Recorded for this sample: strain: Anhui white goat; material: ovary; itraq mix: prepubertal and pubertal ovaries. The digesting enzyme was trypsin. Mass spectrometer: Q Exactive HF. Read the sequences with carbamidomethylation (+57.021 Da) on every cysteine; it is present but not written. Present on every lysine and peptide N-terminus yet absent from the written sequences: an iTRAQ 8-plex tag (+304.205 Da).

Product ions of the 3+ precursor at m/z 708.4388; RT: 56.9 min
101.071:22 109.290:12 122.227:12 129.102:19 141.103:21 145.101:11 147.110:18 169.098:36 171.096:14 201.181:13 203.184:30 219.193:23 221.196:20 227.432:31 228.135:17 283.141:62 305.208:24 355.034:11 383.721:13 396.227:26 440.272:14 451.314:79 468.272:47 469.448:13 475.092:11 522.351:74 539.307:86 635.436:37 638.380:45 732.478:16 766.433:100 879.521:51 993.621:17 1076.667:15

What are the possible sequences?
YAVQLLTPANLLAK (prob. 0.99)

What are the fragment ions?
mz,ion
101.071,imm. Q
141.103,int. PA-CO
169.098,int. PA
305.208,tag ion
440.272,a(1)
451.314,y(1)
468.272,b(1)
522.351,y(2)
539.307,b(2)
635.436,y(3)
638.380,b(3)
766.433,b(4)
879.521,b(5)

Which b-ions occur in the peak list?
b1, b2, b3, b4 and b5.

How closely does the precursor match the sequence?
The theoretical value, m/z 708.4398, yields a relative error of -1.4 ppm.

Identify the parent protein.
RuvB-like helicase (RUVBL1, A0A452F921), residues 405 to 418.